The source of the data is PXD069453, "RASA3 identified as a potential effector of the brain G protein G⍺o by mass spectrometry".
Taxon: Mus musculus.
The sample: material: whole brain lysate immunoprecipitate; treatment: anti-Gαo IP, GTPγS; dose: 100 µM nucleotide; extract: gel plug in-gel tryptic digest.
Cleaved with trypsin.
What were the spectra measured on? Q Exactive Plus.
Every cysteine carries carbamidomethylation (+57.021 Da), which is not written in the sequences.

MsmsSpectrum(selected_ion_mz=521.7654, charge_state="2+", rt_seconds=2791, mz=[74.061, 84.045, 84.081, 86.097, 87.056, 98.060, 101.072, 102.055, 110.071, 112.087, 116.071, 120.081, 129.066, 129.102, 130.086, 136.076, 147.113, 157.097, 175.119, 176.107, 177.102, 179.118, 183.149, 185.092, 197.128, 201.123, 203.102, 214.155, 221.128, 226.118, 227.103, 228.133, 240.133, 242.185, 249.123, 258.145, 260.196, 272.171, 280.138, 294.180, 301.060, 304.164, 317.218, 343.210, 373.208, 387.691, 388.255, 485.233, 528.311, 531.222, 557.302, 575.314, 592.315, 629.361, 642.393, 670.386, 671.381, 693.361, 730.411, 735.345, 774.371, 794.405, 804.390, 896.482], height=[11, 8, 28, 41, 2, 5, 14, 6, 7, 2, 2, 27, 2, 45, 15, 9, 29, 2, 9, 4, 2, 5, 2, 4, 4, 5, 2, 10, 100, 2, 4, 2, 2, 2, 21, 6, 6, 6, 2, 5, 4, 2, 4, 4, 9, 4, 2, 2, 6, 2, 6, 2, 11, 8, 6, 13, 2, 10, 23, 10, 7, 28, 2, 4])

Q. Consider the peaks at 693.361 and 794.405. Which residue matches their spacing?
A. The interval measures 101.044 and matches threonine (T), residue mass 101.048.

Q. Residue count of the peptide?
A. The peptide is 10 residues long.

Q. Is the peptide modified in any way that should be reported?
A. Yes, it bears oxidation on M6.

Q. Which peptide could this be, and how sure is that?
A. TFTTGM[Oxidation]AAVK
P(correct): 99%

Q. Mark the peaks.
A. 147.113 (y1+), 317.218 (y3+), 388.255 (y4+), 592.315 (y6+), 693.361 (y7+), 794.405 (y8+), 249.123 (b2+), 129.102 (y1-H2O+), 130.086 (y1-NH3+), 528.311 (y6-CH4SO+), 629.361 (y7-CH4SO+), 730.411 (y8-CH4SO+), 74.061 (a1+), 221.128 (a2+), 185.092 (int TT-H2O), 203.102 (int TT), 84.081 (imm. K-NH3), 120.081 (imm. F)